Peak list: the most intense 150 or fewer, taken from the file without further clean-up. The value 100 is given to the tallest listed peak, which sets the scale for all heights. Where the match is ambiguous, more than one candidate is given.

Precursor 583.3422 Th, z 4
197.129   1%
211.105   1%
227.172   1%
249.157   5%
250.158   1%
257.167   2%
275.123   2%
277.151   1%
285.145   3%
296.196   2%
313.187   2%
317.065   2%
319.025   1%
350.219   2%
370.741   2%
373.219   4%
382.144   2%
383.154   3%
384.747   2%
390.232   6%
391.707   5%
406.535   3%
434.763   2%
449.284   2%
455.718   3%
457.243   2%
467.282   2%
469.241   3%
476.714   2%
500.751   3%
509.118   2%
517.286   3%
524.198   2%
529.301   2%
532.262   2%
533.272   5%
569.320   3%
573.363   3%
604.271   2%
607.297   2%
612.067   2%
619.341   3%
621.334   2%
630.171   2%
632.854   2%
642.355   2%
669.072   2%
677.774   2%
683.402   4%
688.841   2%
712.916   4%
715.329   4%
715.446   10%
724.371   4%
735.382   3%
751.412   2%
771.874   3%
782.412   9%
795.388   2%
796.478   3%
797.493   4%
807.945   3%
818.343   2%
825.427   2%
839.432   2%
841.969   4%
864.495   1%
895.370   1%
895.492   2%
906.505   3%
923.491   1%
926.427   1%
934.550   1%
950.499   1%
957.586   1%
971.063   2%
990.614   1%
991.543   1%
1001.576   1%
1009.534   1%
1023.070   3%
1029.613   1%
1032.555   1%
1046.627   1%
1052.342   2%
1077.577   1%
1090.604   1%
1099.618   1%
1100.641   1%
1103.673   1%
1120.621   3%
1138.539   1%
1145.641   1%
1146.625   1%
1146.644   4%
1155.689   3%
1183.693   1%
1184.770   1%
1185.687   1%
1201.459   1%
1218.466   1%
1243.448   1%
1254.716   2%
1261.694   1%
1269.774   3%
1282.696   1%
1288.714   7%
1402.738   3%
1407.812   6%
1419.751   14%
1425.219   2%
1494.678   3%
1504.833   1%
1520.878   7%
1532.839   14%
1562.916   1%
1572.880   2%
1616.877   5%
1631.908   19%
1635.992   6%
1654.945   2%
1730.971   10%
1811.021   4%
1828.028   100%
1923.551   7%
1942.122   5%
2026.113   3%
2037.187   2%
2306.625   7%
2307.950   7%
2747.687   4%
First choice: YILLPVVLHHLHIHLQEQK
P(correct): 99%
Next best: nothing close
Molecular formula: C111H176N30O25
Calculated monoisotopic mass: 2329.3423 Da
Precursor mass error: -1.1 ppm
Share of listed intensity explained: 46%
Bond coverage: 13 of 18
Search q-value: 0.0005
Organism: Mus musculus
Precursor neutral mass: 2329.340 Da
Peak annotations: 1828.028 y15, 1631.908 y13, 1532.839 y12, 1419.751 y11, 1730.971 y14, 782.412 y6, 390.232 b3, 391.707 y6^2, 249.157 a2, 1811.021 y15-NH3, 807.945 y13-NH3^2, 1402.738 y11-NH3, 532.262 y4, 449.284 internal VVLH, 350.219 internal VLH, 275.123 internal HH, 296.196 internal PVV, 632.854 y10-H2O^2, 895.492 y7, 2037.187 y17-NH3, 971.063 y16^2, 197.129 internal PV, 250.158 a2 M+1, 1032.555 y8, 1145.641 y9, 277.151 b2, 227.172 internal IL, 1282.696 y10, 1185.687 b10

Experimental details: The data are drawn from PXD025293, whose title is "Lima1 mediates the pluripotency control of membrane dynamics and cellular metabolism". This sample is of Mus musculus origin. Sample conditions: treatment: proximity-dependent biotinylation of Lima1 interactors; extract: anti-biotin antibody enrichment of biotinylated peptides. Digest: trypsin. Spectra from timsTOF Pro. Peaks come from MaxQuant's processed lists, in which most multiply charged fragments are given as 1+.